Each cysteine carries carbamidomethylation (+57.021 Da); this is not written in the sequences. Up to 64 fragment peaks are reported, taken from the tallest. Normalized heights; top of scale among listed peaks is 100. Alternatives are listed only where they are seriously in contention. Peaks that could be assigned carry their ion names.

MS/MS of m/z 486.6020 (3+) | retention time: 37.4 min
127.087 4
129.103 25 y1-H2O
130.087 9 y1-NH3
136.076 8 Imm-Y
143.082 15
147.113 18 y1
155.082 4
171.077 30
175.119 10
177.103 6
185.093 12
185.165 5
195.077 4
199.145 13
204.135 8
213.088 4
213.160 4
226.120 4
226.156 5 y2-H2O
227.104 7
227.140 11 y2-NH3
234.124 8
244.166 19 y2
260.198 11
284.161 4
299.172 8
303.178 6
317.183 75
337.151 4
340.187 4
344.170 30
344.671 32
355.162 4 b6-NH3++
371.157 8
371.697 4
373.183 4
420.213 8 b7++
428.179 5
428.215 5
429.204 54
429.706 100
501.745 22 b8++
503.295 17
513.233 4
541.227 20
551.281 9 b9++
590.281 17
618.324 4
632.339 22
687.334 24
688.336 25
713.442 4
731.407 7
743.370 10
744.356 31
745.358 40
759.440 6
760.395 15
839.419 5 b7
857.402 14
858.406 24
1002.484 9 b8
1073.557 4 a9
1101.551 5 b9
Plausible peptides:
* HGDRYPLYVIPK: 90%
Mods: none; Theoretical neutral mass: 1456.7827 Da; Precursor error: +1.0 ppm; Matched intensity: 17%; Backbone bonds with an ion: 5 of 11; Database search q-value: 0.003; Species: Homo sapiens; Neutral mass: 1456.784 Da; Stretches of unproven order: H1-L7

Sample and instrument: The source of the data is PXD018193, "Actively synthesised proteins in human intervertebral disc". Species sampled: Homo sapiens. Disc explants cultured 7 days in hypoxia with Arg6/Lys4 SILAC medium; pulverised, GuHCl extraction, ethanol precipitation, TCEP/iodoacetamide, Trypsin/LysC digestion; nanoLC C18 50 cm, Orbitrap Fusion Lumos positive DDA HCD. Recorded for this sample: material: nucleus pulposus; clinical group: adolescent idiopathic scoliosis (young, non-degenerated); treatment: ex vivo explant culture with heavy arginine and lysine in hypoxia (1% oxygen); time: 7 days; medium: arginine- and lysine-free alpha-MEM with 10% dialysed FBS, Arg6 and Lys4. Proteolytic enzyme: trypsin. Instrument: Orbitrap Fusion Lumos; fragmentation: HCD.